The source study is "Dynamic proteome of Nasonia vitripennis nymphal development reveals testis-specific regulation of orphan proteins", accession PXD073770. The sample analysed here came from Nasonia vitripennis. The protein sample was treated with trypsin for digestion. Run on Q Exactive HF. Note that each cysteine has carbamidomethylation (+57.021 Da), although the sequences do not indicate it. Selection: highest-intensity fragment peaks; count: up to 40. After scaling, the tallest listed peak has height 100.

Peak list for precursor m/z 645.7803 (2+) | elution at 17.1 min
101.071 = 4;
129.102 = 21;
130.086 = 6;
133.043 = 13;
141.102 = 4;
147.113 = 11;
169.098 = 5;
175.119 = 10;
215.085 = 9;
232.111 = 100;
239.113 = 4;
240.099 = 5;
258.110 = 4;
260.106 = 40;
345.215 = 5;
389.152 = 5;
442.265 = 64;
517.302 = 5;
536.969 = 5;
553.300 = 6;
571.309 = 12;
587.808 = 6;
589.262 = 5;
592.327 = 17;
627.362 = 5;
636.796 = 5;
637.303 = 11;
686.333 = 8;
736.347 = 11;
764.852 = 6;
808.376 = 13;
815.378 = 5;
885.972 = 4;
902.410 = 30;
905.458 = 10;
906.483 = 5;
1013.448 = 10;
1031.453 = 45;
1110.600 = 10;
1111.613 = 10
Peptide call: CVESEDEPPTK
Assignment confidence: 0.99
Also possible: none close
Theoretical neutral mass: 1289.5445 Da
Precursor error: +1.2 ppm
Share of listed intensity explained: 69%
Bond coverage: 8 of 10
Precursor neutral mass: 1289.546 Da
Residues whose order the peaks leave open: C1-V2, P9-T10
Matched peaks: 147.113 y1; 345.215 y3; 442.265 y4; 571.309 y5; 686.333 y6; 815.378 y7; 902.410 y8; 1031.453 y9; 260.106 b2; 389.152 b3; 129.102 y1-18; 130.086 y1-17; 553.300 y5-18; 1013.448 y9-18; 133.043 a1; 232.111 a2